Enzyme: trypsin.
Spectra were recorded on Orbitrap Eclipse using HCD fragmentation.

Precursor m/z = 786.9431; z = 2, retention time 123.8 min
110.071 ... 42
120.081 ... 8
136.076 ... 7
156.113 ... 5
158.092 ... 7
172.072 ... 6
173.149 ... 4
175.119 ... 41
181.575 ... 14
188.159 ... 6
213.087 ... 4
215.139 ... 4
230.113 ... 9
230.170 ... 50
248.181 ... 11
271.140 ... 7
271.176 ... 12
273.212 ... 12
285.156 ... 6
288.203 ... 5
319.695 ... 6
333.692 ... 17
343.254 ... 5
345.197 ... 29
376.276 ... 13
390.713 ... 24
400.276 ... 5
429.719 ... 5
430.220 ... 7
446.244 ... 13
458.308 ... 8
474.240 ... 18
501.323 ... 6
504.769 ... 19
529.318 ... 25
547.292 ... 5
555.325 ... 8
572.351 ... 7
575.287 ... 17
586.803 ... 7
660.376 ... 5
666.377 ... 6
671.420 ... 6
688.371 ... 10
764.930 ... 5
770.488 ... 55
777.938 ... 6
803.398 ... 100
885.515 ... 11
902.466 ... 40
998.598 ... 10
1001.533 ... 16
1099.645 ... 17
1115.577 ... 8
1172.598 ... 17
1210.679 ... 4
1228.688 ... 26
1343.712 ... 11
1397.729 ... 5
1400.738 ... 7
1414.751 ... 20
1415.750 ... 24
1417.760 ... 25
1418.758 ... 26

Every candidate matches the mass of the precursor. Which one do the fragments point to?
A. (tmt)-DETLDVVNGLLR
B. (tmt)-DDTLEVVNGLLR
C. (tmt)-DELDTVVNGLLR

It is A, (tmt)-DETLDVVNGLLR. Matches among the b and y ions: 19 for A, 13 for B and 15 for C.

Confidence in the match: firm
Fragment annotation: {"y1-NH3": 158.092, "int. NG": 172.072, "y1": 175.119, "int. TL": 215.139, "whole tag": 230.170, "int. VNG": 271.140, "y2-NH3": 271.176, "int. NGL": 285.156, "y2": 288.203, "b1": 345.197, "a2": 446.244, "y4": 458.308, "b2": 474.240, "a3": 547.292, "y5-NH3": 555.325, "y5": 572.351, "b3": 575.287, "a4": 660.376, "y6": 671.420, "b4": 688.371, "y7": 770.488, "p-H2O++": 777.938, "b5": 803.398, "y8": 885.515, "b6": 902.466, "y9": 998.598, "b7": 1001.533, "y10": 1099.645, "b8": 1115.577, "b9": 1172.598, "y11-H2O": 1210.679, "y11": 1228.688}